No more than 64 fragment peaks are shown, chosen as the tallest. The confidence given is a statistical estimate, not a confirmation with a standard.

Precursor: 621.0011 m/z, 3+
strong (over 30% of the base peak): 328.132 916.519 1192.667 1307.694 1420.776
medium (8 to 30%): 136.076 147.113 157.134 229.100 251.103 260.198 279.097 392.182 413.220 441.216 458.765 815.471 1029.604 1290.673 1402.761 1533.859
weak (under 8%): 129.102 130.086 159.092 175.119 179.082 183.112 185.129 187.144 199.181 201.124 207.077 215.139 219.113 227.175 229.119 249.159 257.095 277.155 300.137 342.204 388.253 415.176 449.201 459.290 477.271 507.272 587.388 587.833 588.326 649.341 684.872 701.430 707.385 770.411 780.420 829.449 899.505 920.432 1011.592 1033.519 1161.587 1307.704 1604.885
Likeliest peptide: C[+39.9949]LALLDYLTNNKAQLK, 75%
Fragment matches:
y1 147.113
y2 260.198
y3 388.253
y4 459.290
y5 587.388
y6 701.430
y7 815.471
y8 916.519
y8++ 458.765
y9 1029.604
y10 1192.667
y11 1307.694
y12 1420.776
y13 1533.859
y14 1604.885
b2 257.095
b3 328.132
b4 441.216
y1-H2O 129.102
y1-NH3 130.086
y9-H2O 1011.592
y10-H2O++ 587.833
y10-NH3++ 588.326
y11-NH3 1290.673
y12-H2O 1402.761
a2 229.100
a3 300.137
a4 413.220
internal LA-CO 157.134
internal LA 185.129
internal LT-CO 187.144
internal LL-CO 199.181
internal LD-CO 201.124
internal LT 215.139
internal LL 227.175
internal LD 229.119
internal YL-CO 249.159
internal DY-CO 251.103
internal YL 277.155
internal DY 279.097
internal LLD 342.204
internal LDY 392.182
imm(Y) 136.076

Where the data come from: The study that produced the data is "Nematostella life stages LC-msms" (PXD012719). Sample source (organism): Nematostella vectensis. Protease for the digest: trypsin. These spectra were measured on Q Exactive. Fragments with a clear isotope pattern were recalculated as singly charged ions.